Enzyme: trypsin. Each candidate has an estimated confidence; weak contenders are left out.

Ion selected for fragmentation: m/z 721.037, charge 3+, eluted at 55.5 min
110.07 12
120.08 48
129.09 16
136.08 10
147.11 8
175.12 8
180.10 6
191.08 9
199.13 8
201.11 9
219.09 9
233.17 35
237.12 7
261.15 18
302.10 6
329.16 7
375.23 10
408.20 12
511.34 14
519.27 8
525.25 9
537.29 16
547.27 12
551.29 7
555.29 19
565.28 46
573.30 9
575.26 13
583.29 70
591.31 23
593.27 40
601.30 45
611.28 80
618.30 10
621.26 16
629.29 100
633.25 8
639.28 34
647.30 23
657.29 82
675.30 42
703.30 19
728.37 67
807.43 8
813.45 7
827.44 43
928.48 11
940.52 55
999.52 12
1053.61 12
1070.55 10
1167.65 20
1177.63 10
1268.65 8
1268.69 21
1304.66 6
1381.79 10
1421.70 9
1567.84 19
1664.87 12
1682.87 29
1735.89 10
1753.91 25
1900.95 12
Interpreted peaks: 175.12 y_1; 375.23 y_3; 591.31 y_5; 728.37 y_6; 827.44 y_7; 940.52 y_8; 1053.61 y_9; 1167.65 y_10; 1268.69 y_11; 1381.79 y_12; 1567.84 y_14; 1682.87 y_15; 1753.91 y_16; 1900.95 y_17; 408.20 b_3; 237.12 y_4-NH3^2; 573.30 y_5-H2O; 1664.87 y_15-H2O; 1735.89 y_16-H2O; 233.17 a_2; 302.10 int N[Deamidated]GE; 110.07 Imm-H; 120.08 Imm-F
Suggested sequence: FLM[Oxidation]AN[Deamidated]GELTNILVHTDVTR (0.95)
Mods: oxidation on M3 and deamidation on N5 | Chemical formula: C94H153N25O31S | Intensity explained: 36% | Observed mass: 2160.089 Da | Order taken from the database: F1-L2, G6-E7, T15-D16, V17-T18